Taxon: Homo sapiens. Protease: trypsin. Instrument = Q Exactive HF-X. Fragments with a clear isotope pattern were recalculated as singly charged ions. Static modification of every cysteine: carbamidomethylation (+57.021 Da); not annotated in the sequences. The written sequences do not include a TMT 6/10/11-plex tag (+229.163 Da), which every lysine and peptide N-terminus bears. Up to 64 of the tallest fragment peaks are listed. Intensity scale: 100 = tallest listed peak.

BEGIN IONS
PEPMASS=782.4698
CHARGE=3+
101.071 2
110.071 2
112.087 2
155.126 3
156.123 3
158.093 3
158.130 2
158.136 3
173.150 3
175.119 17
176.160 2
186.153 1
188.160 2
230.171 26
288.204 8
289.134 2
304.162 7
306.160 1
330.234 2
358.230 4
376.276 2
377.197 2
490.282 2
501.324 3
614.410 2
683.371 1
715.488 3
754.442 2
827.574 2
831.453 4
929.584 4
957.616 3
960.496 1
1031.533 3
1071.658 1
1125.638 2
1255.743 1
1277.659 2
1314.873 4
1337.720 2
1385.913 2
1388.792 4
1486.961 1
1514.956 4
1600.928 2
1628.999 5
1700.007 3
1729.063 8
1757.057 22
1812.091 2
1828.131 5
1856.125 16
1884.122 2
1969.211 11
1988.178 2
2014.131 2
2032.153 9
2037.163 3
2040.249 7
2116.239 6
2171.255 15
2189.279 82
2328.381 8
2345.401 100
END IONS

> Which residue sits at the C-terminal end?
Residue: arginine (R).

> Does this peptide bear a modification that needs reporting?
Negative.

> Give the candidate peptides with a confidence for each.
QKLEKAENQVLAMR
Confidence in the match: almost certain

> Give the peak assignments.
175.119: y1
306.160: y2
377.197: y3
490.282: y4
831.453: y7
960.496: y8
1031.533: y9
1388.792: y10
1988.178: y13
358.230: b1
715.488: b2
957.616: b4
1314.873: b5
1385.913: b6
1514.956: b7
1628.999: b8
1757.057: b9
1856.125: b10
1969.211: b11
2040.249: b12
158.093: y1-NH3
289.134: y2-NH3
330.234: a1
1486.961: a7
1729.063: a9
1828.131: a10
2345.401: prec
101.071: imm Q
112.087: imm R-NH3
230.171: intact tag

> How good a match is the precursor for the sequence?
m/z calculated: 782.4696. Resulting error: +0.3 ppm.

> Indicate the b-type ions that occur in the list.
b1, b2, b4, b5, b6, b7, b8, b9, b10, b11 and b12.